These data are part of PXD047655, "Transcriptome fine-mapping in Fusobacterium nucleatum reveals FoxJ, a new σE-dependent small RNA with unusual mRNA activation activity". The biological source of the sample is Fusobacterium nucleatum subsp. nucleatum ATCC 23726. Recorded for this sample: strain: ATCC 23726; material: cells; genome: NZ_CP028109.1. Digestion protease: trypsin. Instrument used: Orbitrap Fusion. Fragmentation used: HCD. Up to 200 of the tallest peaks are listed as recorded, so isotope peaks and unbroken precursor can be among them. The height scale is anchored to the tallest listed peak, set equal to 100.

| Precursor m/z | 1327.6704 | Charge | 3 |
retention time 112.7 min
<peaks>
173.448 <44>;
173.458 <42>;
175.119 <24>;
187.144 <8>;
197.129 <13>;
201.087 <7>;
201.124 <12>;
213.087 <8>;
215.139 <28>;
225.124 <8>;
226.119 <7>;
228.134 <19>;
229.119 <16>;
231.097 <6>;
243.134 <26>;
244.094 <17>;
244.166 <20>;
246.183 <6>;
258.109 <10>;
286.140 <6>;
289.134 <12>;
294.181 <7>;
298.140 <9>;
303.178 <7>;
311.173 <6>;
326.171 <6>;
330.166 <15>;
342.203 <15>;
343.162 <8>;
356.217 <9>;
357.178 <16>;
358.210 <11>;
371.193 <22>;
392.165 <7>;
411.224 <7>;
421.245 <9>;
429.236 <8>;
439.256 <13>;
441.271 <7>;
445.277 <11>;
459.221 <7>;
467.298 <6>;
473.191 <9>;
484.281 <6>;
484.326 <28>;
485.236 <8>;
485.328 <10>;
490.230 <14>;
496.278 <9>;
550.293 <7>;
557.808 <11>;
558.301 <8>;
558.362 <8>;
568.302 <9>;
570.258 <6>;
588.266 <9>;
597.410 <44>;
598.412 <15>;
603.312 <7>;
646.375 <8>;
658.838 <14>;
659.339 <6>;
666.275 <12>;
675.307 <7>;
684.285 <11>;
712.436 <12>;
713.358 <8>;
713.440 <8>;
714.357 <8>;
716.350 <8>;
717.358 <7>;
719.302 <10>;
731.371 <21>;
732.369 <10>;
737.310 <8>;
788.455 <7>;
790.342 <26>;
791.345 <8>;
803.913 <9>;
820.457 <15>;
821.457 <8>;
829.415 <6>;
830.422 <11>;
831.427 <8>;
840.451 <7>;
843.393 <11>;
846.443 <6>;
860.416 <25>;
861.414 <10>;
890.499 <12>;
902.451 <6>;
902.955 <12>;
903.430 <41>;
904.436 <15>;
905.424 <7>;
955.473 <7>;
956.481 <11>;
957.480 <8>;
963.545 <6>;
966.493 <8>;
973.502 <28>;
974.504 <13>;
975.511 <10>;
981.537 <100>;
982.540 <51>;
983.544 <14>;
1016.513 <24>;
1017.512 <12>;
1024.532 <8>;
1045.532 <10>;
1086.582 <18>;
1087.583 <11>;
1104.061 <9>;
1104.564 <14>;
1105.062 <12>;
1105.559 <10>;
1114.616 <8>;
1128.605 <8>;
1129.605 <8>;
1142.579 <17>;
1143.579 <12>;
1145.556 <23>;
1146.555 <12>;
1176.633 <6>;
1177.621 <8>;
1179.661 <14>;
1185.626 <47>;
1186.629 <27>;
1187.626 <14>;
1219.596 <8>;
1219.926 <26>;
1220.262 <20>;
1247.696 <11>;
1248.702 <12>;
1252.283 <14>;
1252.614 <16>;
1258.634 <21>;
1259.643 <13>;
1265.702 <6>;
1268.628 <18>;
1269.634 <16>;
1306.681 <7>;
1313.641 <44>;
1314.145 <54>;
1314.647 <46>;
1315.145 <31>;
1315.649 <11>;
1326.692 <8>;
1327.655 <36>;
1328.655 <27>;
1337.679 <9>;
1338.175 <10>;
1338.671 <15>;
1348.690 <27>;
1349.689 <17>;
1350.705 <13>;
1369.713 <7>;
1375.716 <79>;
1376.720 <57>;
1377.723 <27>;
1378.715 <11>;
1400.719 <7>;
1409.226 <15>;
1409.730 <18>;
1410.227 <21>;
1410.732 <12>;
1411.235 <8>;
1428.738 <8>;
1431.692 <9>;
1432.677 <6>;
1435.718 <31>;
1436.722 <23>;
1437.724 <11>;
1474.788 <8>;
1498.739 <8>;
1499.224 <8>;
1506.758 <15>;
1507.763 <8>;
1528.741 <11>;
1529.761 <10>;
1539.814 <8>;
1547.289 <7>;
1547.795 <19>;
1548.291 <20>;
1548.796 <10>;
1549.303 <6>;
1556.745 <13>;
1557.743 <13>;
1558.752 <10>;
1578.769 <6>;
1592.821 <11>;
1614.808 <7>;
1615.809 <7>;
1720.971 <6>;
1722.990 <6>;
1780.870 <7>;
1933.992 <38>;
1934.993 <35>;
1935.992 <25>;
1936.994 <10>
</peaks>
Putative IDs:
* LNPPPNTKLDSLILNGAEC(+57.02)EPYLN(+0.98)SDNRLMLENPK: 85%
Modified residues: carbamidomethylation on C19 and deamidation on N24 | Theoretical neutral mass: 3979.9660 Da | Mass error: +5.9 ppm | Explained intensity: 6%
Marked peaks:
228.134	b2
244.166	y2
358.210	y3
557.808	y9++
658.838	y11++
659.339	y11++ isotope
714.357	y6-NH3
716.350	y12++
731.371	y6
732.369	y6 isotope
902.955	y15++
1024.532	b19++
1114.616	y9
1177.621	b11
1431.692	y12